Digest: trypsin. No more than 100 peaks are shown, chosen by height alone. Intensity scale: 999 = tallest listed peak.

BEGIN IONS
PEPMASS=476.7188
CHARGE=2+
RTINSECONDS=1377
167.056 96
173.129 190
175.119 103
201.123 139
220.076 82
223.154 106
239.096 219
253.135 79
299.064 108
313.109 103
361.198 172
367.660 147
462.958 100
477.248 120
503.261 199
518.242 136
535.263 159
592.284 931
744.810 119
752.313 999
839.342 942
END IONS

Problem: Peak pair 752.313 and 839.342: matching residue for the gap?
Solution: A gap of 87.029 fits serine (S), residue mass 87.032.

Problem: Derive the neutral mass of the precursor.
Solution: Applying (m/z − 1.00728) × 2 yields 951.423 Da.

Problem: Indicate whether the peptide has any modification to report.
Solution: Yes. What should be reported: carbamidomethylation on C3.

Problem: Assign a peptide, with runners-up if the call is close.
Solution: LSC[Carbamidomethyl]GSSWR (confidence 0.99)

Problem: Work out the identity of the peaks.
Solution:
y1 +R: 175.119
y2 +W: 361.198
y4 +SS: 535.263
y5 +G: 592.284
y6 +C[Carbamidomethyl]: 752.313
y7 +S: 839.342
b2 +LS: 201.123
y6-H2O++: 367.660
a2: 173.129

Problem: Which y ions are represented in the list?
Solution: y1, y2, y4, y5, y6 and y7.

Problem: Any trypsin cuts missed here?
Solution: Count: 0.

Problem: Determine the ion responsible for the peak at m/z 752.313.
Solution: The ion y6 gives the peak at m/z 752.313; it corresponds to the last 6 residues (CGSSWR), charge 1+.